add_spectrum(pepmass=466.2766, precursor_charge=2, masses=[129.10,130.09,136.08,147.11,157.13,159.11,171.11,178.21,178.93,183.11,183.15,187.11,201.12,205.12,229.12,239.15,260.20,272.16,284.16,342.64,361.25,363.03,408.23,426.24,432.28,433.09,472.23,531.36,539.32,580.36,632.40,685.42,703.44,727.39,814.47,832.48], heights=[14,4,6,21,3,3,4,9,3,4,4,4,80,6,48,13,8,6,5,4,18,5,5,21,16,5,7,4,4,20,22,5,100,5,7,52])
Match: VEATVATIK [confident]
PTMs: none
Precursor mass error: +0.1 ppm
Intensity explained: 76%
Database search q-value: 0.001
Species: Trichoplusia ni
Neutral mass: 930.539 Da
Fragment matches: 147.11 -> y1 +K | 260.20 -> y2 +I | 361.25 -> y3 +T | 432.28 -> y4 +A | 531.36 -> y5 +V | 632.40 -> y6 +T | 703.44 -> y7 +A | 832.48 -> y8 +E | 229.12 -> b2 +VE | 129.10 -> y1-H2O | 130.09 -> y1-NH3 | 685.42 -> y7-H2O | 814.47 -> y8-H2O | 408.23 -> y8-NH3++ | 201.12 -> a2 | 272.16 -> a3 | 171.11 -> int VA

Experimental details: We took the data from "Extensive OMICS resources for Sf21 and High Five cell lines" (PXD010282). The study's record names Spodoptera frugiperda and Trichoplusia ni. The sample: strain: High Five; material: cells; extract: tryptic peptides, high pH reversed-phase prefractionated; method: MaxQuant Andromeda peak list, HCD FTMS. Proteins were digested with trypsin. Where isotope peaks gave a fragment's charge, it was converted to its singly charged m/z.